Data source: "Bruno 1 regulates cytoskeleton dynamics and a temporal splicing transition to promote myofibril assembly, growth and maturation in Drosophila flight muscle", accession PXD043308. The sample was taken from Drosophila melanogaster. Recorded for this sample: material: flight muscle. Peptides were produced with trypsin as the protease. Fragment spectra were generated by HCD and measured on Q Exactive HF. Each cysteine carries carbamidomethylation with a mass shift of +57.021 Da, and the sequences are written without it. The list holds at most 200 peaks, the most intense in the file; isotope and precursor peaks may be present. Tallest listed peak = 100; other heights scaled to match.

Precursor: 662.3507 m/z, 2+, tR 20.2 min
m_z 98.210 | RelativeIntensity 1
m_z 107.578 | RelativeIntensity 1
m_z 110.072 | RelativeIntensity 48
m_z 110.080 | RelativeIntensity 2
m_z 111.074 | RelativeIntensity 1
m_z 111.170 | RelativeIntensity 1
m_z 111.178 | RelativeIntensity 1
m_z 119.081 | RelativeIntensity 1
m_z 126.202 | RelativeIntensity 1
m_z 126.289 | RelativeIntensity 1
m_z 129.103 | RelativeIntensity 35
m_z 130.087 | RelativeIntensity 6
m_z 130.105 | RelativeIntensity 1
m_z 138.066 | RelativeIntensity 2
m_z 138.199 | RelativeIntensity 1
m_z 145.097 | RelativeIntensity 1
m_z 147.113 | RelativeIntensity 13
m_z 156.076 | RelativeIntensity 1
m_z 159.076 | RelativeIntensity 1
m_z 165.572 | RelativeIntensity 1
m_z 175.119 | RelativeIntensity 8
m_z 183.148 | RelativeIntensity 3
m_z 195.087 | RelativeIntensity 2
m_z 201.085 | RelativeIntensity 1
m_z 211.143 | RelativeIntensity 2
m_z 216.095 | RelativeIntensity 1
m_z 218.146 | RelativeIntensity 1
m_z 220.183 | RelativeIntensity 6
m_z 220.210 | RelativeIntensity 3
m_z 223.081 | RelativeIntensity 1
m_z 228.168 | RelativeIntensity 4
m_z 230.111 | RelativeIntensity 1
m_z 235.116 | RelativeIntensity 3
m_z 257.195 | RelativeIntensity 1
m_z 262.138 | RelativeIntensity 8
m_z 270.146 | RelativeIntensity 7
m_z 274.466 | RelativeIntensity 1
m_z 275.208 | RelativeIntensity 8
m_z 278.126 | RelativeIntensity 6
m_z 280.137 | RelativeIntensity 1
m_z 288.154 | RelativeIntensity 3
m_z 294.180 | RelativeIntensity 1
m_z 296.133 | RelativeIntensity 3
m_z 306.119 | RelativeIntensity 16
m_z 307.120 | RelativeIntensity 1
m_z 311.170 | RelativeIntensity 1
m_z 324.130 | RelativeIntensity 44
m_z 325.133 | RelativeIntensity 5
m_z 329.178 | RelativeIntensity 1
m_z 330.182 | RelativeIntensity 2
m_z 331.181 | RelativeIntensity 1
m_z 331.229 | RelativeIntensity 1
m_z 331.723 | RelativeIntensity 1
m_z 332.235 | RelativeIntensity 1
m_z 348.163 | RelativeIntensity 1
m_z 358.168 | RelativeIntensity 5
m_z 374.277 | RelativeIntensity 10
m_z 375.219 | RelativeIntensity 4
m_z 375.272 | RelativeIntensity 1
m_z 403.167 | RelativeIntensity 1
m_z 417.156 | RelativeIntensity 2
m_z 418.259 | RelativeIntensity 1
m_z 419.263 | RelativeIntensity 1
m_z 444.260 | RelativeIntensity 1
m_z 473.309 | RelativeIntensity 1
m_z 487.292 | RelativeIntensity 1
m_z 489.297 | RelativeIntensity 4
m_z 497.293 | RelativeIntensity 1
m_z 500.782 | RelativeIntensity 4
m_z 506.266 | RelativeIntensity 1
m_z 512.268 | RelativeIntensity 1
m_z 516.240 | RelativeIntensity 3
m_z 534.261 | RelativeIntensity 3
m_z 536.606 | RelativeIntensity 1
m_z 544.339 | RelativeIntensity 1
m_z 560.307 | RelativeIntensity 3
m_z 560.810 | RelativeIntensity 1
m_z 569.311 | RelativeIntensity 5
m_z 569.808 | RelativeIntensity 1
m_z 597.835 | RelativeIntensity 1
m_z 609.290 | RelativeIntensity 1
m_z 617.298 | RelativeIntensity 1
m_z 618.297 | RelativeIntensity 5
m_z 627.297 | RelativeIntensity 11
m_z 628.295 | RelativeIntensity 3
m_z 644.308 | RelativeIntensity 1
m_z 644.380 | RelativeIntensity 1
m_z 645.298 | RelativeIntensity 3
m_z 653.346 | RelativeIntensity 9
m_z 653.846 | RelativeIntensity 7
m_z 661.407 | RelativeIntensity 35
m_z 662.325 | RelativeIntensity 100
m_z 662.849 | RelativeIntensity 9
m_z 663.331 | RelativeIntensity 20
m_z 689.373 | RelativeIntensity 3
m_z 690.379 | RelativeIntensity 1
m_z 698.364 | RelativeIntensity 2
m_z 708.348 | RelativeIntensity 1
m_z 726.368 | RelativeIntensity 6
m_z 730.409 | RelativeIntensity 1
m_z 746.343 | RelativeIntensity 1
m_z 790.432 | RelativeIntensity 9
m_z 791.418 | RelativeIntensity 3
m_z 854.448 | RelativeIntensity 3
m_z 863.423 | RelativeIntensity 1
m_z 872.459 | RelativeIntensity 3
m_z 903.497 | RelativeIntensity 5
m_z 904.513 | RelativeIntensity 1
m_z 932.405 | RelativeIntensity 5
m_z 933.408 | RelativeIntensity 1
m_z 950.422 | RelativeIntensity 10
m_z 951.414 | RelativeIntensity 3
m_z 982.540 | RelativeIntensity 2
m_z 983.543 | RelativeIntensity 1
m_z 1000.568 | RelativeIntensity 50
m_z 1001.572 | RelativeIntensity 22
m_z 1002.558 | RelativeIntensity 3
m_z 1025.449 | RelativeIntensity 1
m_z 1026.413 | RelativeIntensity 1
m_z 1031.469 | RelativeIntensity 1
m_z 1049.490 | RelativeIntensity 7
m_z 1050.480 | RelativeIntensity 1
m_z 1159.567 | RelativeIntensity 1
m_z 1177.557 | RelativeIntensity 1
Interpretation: EGHPITAEDVKK
Estimated probability: 0.99
Next best: nothing close
Precursor error: +2.9 ppm
Observed mass: 1322.687 Da
Residues whose order the peaks leave open: P4-I5, A7-E8
Peak labels: 110.072 imm. H | 111.074 imm. H isotope | 129.103 y1-H2O+ | 130.087 y1-NH3+ | 130.105 y1-H2O+ isotope | 147.113 y1+ | 159.076 a2+ | 183.148 int(PI-CO) | 195.087 int(GH) | 201.085 int(AE) | 211.143 int(PI) | 228.168 int(VK) | 257.195 y2-H2O+ | 275.208 y2+ | 296.133 a3+ | 306.119 b3-H2O+ | 307.120 b3-H2O+ isotope | 324.130 b3+ | 325.133 b3+ isotope | 374.277 y3+ | 403.167 b4-H2O+ | 489.297 y4+ | 500.782 y9++ | 512.268 int(PITAE) | 516.240 b10-H2O++ | 534.261 b5+ | 560.307 y10-H2O++ | 560.810 y10-H2O++ isotope | 569.311 y10++ | 569.808 y10++ isotope | 597.835 y11++ | 617.298 b6-H2O+ | 627.297 int(PITAED) | 653.346 p-H2O++ | 653.846 p-H2O++ isotope | 689.373 y6+ | 690.379 y6+ isotope | 790.432 y7+ | 932.405 b9-H2O+ | 933.408 b9-H2O+ isotope | 950.422 b9+ | 982.540 y9-H2O+ | 983.543 y9-H2O+ isotope | 1000.568 y9+ | 1001.572 y9+ isotope | 1031.469 b10-H2O+ | 1049.490 b10+ | 1159.567 b11-H2O+